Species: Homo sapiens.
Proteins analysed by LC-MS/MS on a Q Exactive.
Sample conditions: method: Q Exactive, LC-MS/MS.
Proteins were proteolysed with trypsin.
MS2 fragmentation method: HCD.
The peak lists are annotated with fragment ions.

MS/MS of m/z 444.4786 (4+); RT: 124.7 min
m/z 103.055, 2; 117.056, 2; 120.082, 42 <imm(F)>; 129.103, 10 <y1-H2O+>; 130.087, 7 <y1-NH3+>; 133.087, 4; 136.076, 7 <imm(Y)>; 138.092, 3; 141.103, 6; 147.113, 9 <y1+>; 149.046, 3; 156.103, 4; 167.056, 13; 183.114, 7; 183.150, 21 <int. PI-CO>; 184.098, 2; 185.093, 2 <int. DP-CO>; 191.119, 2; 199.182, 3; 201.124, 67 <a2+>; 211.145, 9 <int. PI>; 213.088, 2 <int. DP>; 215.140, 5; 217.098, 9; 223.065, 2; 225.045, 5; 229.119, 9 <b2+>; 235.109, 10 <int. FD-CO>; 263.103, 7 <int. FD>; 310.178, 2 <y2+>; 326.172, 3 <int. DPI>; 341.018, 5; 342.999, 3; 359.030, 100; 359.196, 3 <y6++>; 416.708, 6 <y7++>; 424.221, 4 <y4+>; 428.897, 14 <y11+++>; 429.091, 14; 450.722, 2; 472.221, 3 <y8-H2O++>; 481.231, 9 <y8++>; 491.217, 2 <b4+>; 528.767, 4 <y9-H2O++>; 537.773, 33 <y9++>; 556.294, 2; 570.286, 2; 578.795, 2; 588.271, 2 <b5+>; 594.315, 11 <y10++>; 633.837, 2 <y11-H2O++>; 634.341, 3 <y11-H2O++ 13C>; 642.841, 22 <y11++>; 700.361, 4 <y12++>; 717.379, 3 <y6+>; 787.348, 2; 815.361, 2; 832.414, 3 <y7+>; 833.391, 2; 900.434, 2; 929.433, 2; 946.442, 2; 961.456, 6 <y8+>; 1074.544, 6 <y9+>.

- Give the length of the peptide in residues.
  It contains 15 residues.

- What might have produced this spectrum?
  DLFDPIIEDRHGGYK, firm

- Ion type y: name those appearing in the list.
  y1, y2, y4, y6, y7, y8, y9, y10, y11 and y12.

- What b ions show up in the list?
  b2, b4 and b5.

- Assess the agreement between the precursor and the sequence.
  With a calculated m/z of 444.4744, the error comes to +9.4 ppm.